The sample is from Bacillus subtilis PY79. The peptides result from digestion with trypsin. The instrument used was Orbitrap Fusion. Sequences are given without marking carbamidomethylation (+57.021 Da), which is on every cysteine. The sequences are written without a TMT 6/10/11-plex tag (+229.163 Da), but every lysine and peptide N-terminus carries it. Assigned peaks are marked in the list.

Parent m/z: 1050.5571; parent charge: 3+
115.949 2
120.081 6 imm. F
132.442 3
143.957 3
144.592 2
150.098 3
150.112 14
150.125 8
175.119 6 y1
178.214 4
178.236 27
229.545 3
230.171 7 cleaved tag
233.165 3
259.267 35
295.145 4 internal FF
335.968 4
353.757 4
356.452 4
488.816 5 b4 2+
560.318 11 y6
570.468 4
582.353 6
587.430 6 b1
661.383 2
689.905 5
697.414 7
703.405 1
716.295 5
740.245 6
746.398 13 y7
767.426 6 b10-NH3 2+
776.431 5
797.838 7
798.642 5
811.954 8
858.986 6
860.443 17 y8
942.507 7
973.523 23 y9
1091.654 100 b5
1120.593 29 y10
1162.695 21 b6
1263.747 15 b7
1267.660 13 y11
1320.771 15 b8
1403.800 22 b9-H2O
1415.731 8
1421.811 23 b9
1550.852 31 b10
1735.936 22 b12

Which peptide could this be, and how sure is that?
1) KFLEDATGTEANFFFINWGGAISR: 99%

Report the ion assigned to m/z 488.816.
The m/z 488.816 peak is b4 2+, meaning the first 4 residues (KFLE), charge 2+.

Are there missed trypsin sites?
After K1; 1 in total.

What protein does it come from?
Uncharacterized FAD-linked oxidoreductase YvdP (yvdP, O06997), residues 327 to 350.